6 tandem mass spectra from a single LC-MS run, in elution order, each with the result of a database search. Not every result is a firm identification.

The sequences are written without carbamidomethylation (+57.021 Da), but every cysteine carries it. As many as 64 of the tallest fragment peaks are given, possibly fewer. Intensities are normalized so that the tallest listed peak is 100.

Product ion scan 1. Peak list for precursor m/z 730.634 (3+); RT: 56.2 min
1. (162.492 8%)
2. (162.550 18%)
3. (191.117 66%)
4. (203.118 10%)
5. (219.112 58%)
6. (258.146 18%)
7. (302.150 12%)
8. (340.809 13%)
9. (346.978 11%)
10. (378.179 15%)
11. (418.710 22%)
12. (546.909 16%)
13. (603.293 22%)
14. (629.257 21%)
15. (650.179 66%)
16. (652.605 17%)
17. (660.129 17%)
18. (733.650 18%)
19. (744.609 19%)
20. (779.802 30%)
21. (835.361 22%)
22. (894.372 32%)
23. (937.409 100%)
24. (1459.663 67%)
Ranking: unidentified

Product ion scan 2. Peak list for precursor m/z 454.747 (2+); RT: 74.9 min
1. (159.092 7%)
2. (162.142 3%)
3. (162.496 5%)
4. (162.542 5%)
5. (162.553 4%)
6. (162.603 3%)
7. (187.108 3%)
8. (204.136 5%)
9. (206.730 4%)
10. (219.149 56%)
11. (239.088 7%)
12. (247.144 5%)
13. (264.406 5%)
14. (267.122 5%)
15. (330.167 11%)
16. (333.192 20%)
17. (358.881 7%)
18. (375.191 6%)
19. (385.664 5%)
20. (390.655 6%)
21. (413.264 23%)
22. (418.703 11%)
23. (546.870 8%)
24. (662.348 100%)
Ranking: no confident match

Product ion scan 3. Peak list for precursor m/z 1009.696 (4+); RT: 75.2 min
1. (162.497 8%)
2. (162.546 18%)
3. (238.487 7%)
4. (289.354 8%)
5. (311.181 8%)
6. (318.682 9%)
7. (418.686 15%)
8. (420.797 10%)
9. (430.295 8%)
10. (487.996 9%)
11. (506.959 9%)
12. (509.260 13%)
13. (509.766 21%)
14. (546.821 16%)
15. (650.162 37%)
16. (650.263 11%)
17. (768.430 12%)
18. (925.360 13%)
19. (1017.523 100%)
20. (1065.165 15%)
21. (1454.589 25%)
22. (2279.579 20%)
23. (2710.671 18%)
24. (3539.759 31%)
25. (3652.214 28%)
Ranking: no peptide assigned

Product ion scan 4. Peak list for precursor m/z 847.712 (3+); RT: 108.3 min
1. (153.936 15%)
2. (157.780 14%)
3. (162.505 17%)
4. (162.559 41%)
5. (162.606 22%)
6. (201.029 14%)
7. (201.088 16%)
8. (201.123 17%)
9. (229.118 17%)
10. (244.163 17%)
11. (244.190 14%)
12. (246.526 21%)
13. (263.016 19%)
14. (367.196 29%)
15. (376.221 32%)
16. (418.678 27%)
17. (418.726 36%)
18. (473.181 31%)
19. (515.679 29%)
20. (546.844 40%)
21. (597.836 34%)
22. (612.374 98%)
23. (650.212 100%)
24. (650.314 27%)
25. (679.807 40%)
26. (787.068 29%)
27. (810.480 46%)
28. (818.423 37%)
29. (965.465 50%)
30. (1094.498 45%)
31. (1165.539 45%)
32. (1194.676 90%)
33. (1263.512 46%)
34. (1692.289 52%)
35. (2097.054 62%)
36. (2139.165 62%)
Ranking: no confident match

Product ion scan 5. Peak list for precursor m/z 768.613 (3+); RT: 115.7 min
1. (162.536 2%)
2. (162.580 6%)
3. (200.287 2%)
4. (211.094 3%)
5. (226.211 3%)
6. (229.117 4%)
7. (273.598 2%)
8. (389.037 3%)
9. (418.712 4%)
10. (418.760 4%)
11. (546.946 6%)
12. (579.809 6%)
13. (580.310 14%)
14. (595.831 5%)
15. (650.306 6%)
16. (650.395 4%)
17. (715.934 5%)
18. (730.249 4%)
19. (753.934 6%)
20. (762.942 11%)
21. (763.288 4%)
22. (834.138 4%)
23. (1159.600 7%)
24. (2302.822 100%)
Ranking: no peptide assigned

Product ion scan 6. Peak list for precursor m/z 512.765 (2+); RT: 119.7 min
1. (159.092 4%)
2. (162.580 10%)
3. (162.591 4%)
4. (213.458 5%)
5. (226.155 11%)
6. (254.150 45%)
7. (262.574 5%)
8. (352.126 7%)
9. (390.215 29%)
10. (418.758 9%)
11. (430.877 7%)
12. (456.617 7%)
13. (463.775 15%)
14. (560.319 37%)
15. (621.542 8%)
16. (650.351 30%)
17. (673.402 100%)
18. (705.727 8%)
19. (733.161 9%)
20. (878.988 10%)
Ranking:
* S[+79.9663]AIIGLWGK (80%)
Annotated peaks:
  159.092 imm. W
  254.150 b3-H3PO4
  352.126 b3
  390.215 y3
  463.775 precursor-H3PO4^2
  560.319 y5
  673.402 y6

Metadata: Species sampled: Carassius carassius. Recorded for this sample: material: brain; extract: phosphopeptides (TiO2 enrichment). Enzyme: trypsin. MS used: Q Exactive.